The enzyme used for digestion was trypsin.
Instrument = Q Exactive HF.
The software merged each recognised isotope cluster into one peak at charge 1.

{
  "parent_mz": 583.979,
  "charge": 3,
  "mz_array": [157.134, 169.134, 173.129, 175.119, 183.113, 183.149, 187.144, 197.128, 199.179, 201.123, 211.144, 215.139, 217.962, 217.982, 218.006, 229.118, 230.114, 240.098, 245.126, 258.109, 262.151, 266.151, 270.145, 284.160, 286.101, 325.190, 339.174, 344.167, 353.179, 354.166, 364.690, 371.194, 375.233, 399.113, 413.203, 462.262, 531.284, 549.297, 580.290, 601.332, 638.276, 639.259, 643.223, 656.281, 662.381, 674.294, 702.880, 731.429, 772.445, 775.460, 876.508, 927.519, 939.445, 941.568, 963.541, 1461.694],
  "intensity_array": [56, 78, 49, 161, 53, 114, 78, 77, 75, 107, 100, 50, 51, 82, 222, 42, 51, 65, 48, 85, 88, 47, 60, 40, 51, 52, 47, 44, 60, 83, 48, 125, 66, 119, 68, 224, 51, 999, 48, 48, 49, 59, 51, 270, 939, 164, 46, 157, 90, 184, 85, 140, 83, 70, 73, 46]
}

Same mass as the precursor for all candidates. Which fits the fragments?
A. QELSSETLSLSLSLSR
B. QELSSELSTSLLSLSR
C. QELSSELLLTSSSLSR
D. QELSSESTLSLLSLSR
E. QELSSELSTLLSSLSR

E, i.e. QELSSELSTLLSSLSR. Count the b and y ions that match: 9 for A, 10 for B, 9 for C, 8 for D and 12 for E.

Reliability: near certain, 99%
What each peak is:
175.119  y1
262.151  y2
375.233  y3
462.262  y4
549.297  y5
662.381  y6
775.460  y7
876.508  y8
963.541  y9
258.109  b2
371.194  b3
674.294  b6
245.126  y2-NH3
531.284  y5-H2O
266.151  y5-H2O²⁺
240.098  b2-H2O
353.179  b3-H2O
354.166  b3-NH3
656.281  b6-H2O
230.114  a2
173.129  internal-LS-CO
183.113  internal-LS-H2O
187.144  internal-TL-CO
197.128  internal-TL-H2O
201.123  internal-LS
215.139  internal-TL